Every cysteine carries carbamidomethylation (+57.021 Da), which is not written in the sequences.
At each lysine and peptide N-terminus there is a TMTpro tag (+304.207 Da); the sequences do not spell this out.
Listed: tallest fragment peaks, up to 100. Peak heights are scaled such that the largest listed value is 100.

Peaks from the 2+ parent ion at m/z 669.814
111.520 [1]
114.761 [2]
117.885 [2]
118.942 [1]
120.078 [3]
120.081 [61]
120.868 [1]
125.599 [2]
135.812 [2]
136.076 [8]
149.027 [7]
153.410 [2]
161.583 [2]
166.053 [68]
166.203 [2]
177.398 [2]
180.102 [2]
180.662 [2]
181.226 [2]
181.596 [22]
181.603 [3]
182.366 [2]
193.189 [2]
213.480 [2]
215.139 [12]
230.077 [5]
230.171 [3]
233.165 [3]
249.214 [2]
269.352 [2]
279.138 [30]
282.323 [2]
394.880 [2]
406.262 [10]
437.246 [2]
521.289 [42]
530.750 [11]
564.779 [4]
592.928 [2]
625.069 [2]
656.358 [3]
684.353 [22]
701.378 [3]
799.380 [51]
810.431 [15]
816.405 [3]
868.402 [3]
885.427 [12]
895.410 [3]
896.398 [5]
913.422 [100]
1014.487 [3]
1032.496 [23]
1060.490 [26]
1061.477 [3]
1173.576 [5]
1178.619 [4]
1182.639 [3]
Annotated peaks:
y1	166.053
y2	279.138
b1	406.262
b2	521.289
b3	684.353
b4	799.380
b5	913.422
b6	1060.490
b7	1173.576
y2-CH4SO	215.139
b5-H2O	895.410
b5-NH3	896.398
a3	656.358
a5	885.427
a6	1032.496
int. DN	230.077
imm. F	120.081
imm. Y	136.076
b6 M+1	1061.477
Call: TDYDNFLM[Oxidation] 0.99
Mods: oxidation on M8 | Molecular formula: C53[13C]7H88N10[15N]2O20S | Bond coverage: 7 of 7 | Cleavage: one end was not made by the enzyme | Order not fixed by the main ion series: none

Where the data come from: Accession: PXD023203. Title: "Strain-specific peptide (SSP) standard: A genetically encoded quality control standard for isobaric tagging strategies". Sample: Mus musculus. Sample conditions: material: liver; mixed channels: liver from 8 mouse strains (129S1/SvImJ, A/J, C57BL/6J, CAST/EiJ, NOD/ShiLtJ, NZO/HlLtJ, PWK/PhJ, WSB/EiJ). The digestion used trypsin. Mass spectrometer: Orbitrap Eclipse. Fragmentation method: HCD.